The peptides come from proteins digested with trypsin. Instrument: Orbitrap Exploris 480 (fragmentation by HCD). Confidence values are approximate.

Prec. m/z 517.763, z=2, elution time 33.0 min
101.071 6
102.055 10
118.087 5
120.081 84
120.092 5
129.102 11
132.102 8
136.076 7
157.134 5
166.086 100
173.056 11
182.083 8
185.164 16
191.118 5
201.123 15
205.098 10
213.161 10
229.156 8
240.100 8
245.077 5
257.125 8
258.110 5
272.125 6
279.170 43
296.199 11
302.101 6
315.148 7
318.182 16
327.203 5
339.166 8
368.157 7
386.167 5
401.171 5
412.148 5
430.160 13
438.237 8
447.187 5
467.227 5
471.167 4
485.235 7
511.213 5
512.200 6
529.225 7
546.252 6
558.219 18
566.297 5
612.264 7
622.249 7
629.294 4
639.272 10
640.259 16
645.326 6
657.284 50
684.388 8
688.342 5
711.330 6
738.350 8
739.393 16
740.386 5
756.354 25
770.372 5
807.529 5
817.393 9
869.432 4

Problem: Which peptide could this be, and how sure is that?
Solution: GDEQQVVIF (prob. 0.99)

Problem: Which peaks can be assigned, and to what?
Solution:
m/z 166.086: y1
m/z 120.081: imm F
m/z 657.284: b6
m/z 279.170: y2
m/z 756.354: b7
m/z 558.219: b5
m/z 640.259: b6-17
m/z 185.164: int(VI-28)
m/z 430.160: b4
m/z 173.056: b2
m/z 213.161: int(VI)
m/z 102.055: imm E
m/z 639.272: b6-18
m/z 257.125: int(QQ)
m/z 738.350: b7-18
m/z 240.100: int(EQ-18)
m/z 485.235: int(EQQV)
m/z 368.157: int(EQQ-18)
m/z 101.071: imm Q
m/z 302.101: b3
m/z 327.203: int(QVV)
m/z 386.167: int(EQQ)
m/z 412.148: b4-18
m/z 258.110: int(EQ)
m/z 245.077: int(DE)
m/z 629.294: a6
m/z 869.432: b8

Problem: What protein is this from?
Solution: Chemotaxis protein CheW (SAMN02745219_00455, A0A1M6BNE9, Desulfofundulus thermosubterraneus), residues 2 to 10.